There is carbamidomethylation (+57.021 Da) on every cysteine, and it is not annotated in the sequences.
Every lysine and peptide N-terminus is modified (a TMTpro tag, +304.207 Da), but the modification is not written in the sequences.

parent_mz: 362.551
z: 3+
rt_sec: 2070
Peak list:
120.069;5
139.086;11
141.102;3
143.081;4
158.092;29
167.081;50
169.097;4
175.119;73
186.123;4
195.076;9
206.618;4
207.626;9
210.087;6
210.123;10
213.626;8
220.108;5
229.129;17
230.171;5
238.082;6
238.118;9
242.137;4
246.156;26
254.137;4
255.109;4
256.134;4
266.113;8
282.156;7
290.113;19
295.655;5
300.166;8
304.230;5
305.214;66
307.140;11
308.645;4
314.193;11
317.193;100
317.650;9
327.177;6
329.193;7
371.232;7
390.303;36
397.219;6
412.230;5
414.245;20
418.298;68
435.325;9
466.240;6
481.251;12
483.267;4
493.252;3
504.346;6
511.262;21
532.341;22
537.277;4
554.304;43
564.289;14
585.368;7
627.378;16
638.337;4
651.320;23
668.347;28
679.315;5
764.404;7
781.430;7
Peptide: LNAS(-h2o)PAAR, probability 90%
Elemental formula: C41[13C]7H81N13[15N]2O13; Theoretical neutral mass: 1084.6314 Da; Share of listed intensity explained: 72%; Bond coverage: 7 of 7; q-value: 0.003; Protein: Transcription factor 20 (TCF20, Q9UGU0); Position in protein: 571-578; Order taken from the database: none
Identified fragments: 139.086: int. S(-h2o)P-CO | 141.102: int. PA-CO | 143.081: int. AA | 158.092: y1-NH3 | 167.081: int. S(-h2o)P | 169.097: int. PA | 175.119: y1 | 207.626: y4 2+ | 220.108: int. AS(-h2o)P-H2O | 229.129: y2-NH3 | 238.118: int. AS(-h2o)P | 242.137: y5 2+ | 246.156: y2 | 255.109: int. NAS(-h2o) | 300.166: y3-NH3 | 305.214: intact tag | 317.193: y3 | 390.303: a1 | 397.219: y4-NH3 | 414.245: y4 | 418.298: b1 | 466.240: y5-NH3 | 483.267: y5 | 504.346: a2 | 532.341: b2 | 537.277: y6-NH3 | 554.304: y6 | 585.368: b3-H2O | 651.320: y7-NH3 | 668.347: y7

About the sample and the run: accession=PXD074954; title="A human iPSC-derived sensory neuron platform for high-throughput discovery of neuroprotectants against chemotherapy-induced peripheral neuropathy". Organism of origin: Homo sapiens. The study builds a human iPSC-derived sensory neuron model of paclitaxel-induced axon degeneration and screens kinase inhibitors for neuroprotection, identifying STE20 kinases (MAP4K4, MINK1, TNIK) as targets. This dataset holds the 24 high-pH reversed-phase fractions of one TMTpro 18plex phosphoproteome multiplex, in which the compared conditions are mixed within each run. Sample conditions: run type: fraction series; extract: Fe-NTA phosphopeptide enrichment; fraction: 16. Proteins were subjected to digestion with trypsin. How were the spectra acquired? On Orbitrap Ascend, using HCD.